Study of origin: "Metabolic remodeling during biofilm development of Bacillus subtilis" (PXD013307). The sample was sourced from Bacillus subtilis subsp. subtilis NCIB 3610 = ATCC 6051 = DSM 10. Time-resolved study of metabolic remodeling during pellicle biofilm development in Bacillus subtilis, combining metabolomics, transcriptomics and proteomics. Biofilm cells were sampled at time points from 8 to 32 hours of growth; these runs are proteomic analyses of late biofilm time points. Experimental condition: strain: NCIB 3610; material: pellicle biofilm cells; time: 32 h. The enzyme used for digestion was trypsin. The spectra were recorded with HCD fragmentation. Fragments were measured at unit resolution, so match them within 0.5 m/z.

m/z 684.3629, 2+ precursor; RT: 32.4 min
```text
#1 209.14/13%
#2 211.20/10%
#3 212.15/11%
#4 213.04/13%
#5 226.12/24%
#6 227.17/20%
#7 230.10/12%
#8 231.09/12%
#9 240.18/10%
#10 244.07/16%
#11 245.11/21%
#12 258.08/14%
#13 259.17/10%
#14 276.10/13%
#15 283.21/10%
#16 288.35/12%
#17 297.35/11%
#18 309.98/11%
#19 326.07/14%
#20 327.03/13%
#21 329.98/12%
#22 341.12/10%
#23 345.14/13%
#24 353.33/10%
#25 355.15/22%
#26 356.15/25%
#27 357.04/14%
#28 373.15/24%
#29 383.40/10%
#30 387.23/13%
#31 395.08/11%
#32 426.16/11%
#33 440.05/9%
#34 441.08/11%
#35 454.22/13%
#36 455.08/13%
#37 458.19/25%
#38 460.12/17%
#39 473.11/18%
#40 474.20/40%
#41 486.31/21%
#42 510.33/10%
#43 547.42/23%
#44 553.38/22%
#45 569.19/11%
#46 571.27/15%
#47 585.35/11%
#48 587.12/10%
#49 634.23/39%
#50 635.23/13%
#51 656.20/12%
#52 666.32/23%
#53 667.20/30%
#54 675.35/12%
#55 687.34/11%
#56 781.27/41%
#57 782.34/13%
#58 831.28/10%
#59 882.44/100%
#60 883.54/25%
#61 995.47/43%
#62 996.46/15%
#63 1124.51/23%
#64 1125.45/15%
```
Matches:
1) KDEITFSSATIR (prob. 99%)
Mods: none
Elemental formula: C59H98N16O21
Monoisotopic mass: 1366.7092 Da
Precursor mass error: +1.5 ppm
Protein: Heat-inducible transcription repressor HrcA (hrcA, P25499)
Organism: Bacillus subtilis
Residues whose order the peaks leave open: K1-D2, A9-R12
Explained peaks: [(460.12, "y4"), (547.42, "y5"), (634.23, "y6"), (781.27, "y7"), (882.44, "y8"), (995.47, "y9"), (1124.51, "y10"), (244.07, "b2"), (373.15, "b3"), (486.31, "b4"), (587.12, "b5"), (226.12, "b2-H2O"), (355.15, "b3-H2O"), (356.15, "b3-NH3"), (569.19, "b5-H2O"), (345.14, "a3"), (458.19, "a4"), (675.35, "prec-H2O(2+)"), (635.23, "y6+i"), (782.34, "y7+i"), (883.54, "y8+i"), (996.46, "y9+i"), (1125.45, "y10+i")]